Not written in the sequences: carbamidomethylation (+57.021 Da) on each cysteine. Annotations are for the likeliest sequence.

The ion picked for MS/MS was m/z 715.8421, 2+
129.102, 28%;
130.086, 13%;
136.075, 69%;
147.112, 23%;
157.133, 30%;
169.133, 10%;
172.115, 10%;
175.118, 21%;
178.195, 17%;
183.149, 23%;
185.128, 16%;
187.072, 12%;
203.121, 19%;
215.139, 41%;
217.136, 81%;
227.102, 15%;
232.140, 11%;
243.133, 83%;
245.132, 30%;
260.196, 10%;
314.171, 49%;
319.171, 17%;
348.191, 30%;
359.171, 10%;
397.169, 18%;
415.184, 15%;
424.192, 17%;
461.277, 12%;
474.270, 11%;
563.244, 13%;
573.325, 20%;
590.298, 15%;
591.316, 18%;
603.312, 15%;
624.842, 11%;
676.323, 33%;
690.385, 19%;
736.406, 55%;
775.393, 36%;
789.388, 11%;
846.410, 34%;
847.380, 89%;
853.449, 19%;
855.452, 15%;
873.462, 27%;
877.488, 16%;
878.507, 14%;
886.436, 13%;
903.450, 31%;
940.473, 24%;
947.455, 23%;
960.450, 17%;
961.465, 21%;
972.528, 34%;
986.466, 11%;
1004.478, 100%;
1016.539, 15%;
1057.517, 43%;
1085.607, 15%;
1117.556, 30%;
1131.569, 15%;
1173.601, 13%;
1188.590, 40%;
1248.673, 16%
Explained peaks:
| m/z | ion |
|---|---|
| 147.112 | y1 +K |
| 590.298 | y5 |
| 847.380 | y7 +PC |
| 424.192 | y7^2+ |
| 960.450 | y8 +L |
| 1057.517 | y9 +P |
| 245.132 | b2 +ML |
| 129.102 | y1-H2O |
| 130.086 | y1-NH3 |
| 415.184 | y7-H2O^2+ |
| 217.136 | a2 |
Suggested sequence: MLEPLPCWDAAK
Match probability: 99%
Lower-ranked matches: none in contention
Modifications: only the fixed ones
Calculated monoisotopic mass: 1429.6734 Da
Backbone bonds with an ion: 6 of 11
Protein's organism: Homo sapiens
Observed mass: 1429.670 Da
Residues the ladder does not order: M1-L2, P6-C7, W8-A11
Apparently also in the isolation window: LEALGTGWEELGR (2+, m/z 715.87): y1 175.118, y2 232.140, b2 243.133, b3 314.171, y4 474.270, y5 603.312, y6 789.388, y7 846.410, y8 947.455, y9 1004.478

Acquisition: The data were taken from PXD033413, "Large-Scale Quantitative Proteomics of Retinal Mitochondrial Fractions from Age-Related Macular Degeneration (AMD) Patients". Sample organism: Homo sapiens. Digestion of the proteins employed trypsin. MS/MS acquired on Orbitrap Fusion Lumos.